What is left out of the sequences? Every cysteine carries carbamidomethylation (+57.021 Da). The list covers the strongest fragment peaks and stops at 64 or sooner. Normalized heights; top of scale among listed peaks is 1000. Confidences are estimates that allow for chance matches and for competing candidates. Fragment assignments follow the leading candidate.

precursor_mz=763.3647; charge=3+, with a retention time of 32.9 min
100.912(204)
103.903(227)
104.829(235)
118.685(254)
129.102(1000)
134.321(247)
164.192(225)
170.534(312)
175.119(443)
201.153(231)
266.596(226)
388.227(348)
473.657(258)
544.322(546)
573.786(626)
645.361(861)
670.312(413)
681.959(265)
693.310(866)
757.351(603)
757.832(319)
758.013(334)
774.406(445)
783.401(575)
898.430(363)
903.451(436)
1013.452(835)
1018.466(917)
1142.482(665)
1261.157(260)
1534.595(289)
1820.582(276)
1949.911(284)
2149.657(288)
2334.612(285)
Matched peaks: 175.119 is y1, 388.227 is y4, 544.322 is y6, 573.786 is y11++, 645.361 is y7, 670.312 is b5, 693.310 is b11++, 757.351 is precursor-H2O+++, 757.832 is b12++, 774.406 is y8, 783.401 is b6, 898.430 is b7, 903.451 is y9, 1013.452 is b8, 1018.466 is y10, 1142.482 is b9
Peptide call: RQQQEIDDEKDEETGVAAAR (0.99)
Modifications: none; Formula: C91H150N30O39; Precursor mass error: +2.0 ppm; Explained intensity: 62%; Cleavages seen: 12 of 19; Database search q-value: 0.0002; Neutral mass: 2287.072 Da; Order not fixed by the main ion series: R1-E5, G15-V16

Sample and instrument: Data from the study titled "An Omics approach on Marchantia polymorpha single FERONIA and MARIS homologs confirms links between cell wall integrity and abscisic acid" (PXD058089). Sample species: Marchantia polymorpha. Sample details: run type: fraction series; material: thallus with rhizoids; pooled conditions: Tak-1, Tak-2, Mpfer-1, Mpmri-1; extract: strong cation exchange fractionation; fraction: SCX fraction 8. Proteolysis was carried out with trypsin. Peptides were fragmented with HCD and the spectra were recorded on Q Exactive Plus.